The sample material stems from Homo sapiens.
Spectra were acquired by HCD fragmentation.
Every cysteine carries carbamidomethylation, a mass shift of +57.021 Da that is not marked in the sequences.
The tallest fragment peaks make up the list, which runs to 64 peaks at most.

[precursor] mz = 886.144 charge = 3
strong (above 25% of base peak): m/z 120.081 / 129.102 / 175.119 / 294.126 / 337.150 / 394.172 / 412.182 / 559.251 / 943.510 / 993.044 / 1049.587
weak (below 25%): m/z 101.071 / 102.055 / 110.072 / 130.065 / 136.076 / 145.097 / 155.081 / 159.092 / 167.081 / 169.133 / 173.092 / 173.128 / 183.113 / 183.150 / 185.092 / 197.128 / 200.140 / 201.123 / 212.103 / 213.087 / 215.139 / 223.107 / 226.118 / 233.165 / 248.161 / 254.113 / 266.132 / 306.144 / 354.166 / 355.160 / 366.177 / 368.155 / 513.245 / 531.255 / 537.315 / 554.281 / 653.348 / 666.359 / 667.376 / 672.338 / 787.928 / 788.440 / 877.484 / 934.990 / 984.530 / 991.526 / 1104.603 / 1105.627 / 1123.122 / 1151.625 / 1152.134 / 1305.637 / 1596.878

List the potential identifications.
[Gln->pyro-Glu]-QAATGFIVDPVSNLRLPVEEAYKR
Estimated confidence: confident, 99%

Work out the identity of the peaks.
| m/z | ion |
|---|---|
| 101.071 | imm(Q) |
| 102.055 | imm(E) |
| 120.081 | imm(F) |
| 136.076 | imm(Y) |
| 145.097 | internal AT-CO |
| 155.081 | a2 |
| 169.133 | internal PV-CO |
| 173.092 | internal AT |
| 175.119 | y1 |
| 185.092 | internal DP-CO |
| 197.128 | internal PV |
| 213.087 | internal DP |
| 226.118 | a3 |
| 254.113 | b3 |
| 306.144 | internal TGF |
| 337.150 | b4-H2O |
| 355.160 | b4 |
| 394.172 | b5-H2O |
| 412.182 | b5 |
| 531.255 | a6 |
| 537.315 | y4 |
| 559.251 | b6 |
| 666.359 | y5 |
| 672.338 | b7 |
| 787.928 | y13^2 |
| 877.484 | y15-NH3^2 |
| 934.990 | y16-NH3^2 |
| 943.510 | y16^2 |
| 984.530 | y17-NH3^2 |
| 991.526 | y8 |
| 993.044 | y17^2 |
| 1049.587 | y18^2 |
| 1104.603 | y9 |
| 1123.122 | y19^2 |
| 1151.625 | y20^2 |
| 1152.134 | y20^2 iso1 |